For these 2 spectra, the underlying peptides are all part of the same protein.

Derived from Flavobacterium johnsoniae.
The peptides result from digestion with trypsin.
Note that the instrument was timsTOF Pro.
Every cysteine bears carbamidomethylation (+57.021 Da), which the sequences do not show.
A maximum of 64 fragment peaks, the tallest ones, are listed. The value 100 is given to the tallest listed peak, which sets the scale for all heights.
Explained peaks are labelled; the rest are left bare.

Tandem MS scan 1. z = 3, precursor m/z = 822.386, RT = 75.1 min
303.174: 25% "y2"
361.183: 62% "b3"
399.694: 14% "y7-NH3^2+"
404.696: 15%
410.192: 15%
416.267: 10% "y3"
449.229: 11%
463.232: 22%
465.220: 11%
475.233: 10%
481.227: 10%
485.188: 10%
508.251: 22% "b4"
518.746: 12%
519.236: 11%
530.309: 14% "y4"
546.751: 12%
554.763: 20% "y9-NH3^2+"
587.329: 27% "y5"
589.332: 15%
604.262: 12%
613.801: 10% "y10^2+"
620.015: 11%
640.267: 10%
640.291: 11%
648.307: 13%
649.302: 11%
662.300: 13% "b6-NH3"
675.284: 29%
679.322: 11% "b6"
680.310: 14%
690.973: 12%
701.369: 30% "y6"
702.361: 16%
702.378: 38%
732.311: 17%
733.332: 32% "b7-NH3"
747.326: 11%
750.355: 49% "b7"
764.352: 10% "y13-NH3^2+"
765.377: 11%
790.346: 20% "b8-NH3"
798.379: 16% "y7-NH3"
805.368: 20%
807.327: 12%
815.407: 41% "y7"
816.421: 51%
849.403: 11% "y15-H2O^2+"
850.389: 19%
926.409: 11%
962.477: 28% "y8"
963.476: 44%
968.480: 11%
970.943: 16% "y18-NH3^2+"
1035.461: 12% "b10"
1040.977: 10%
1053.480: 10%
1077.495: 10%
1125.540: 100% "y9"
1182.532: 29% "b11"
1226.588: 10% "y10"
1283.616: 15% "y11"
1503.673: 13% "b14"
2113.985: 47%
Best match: VNFFGNAGNNFGTYFNNGNIQR
ID confidence: 0.99
Alternatives: none in contention

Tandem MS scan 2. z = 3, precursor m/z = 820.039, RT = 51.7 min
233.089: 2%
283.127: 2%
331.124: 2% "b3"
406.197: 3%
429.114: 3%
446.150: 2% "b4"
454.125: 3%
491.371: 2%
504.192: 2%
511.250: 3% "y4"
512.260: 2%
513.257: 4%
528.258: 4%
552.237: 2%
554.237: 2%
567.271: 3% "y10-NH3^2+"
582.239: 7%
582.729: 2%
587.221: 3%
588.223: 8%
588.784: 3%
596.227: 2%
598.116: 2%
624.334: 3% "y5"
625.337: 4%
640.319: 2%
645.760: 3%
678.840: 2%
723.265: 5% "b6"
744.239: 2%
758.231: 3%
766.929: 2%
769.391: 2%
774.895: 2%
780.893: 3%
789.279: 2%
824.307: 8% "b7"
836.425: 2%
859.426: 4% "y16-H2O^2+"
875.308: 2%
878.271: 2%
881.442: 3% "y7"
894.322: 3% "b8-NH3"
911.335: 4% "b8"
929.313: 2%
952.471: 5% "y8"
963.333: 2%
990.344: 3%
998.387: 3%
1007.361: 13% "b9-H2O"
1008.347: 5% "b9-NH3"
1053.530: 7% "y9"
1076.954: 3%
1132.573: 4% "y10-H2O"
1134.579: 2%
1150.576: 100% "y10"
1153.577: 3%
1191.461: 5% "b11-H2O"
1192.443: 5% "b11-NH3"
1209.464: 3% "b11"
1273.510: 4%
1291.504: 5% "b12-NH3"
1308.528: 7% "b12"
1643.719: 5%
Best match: TDNDYNTSNPSVPTAEQISNYK
ID confidence: 0.99
Alternatives: none in contention

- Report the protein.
  Outer membrane receptor for ferrienterochelin and colicins (SAMN05444388_103236, A0A1M5KW87).

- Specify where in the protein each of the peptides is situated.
  VNFFGNAGNNFGTYFNNGNIQR (259-280), TDNDYNTSNPSVPTAEQISNYK (446-467).

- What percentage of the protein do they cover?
  Coverage by residue: 44 of 805 (5%).